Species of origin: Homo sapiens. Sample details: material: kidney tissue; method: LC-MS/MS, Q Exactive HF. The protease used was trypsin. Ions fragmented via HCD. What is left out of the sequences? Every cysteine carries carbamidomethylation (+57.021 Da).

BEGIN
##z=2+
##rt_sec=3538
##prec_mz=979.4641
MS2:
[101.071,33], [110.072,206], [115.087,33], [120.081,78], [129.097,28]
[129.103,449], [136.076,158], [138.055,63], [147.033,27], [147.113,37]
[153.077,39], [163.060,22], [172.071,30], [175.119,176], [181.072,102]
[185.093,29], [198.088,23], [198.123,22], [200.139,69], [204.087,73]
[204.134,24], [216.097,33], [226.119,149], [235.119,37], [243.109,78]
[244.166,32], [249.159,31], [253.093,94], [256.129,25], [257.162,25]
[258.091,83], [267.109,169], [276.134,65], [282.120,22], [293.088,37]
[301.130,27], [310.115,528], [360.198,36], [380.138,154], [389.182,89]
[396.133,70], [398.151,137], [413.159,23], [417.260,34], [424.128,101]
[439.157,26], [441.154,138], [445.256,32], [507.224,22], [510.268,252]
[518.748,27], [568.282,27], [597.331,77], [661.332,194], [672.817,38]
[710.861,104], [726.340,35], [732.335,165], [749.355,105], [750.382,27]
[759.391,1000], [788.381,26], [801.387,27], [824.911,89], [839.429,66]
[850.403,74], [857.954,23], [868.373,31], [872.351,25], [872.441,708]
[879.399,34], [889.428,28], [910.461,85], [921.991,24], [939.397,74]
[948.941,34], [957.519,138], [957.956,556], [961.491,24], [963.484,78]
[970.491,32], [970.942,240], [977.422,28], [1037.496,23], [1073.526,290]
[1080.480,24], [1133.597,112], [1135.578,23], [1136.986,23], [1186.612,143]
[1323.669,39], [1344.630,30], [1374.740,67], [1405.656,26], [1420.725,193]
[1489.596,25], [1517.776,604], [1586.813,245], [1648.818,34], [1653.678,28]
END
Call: [Carbamyl]-HEMPPHIYAITDTAYR - very high
Backbone bonds with an ion: 12 of 15
Species: Homo sapiens
Precursor neutral mass: 1956.914 Da
Peaks accounted for:
759.391 y13^2+
1517.776 y13
310.115 b2
1073.526 y9
510.268 y4
970.942 parent-NH3^2+
110.072 immonium H
1420.725 y12
175.119 y1
136.076 immonium Y
1186.612 y10
441.154 b3
710.861 y12^2+
181.072 b1
824.911 y14^2+
910.461 y8
839.429 y7
1323.669 y11
153.077 a1
235.119 PH internal
726.340 y6
1648.818 y14
445.256 PPHI internal
889.428 y15^2+
750.382 y13-H2O^2+
413.159 a3
282.120 a2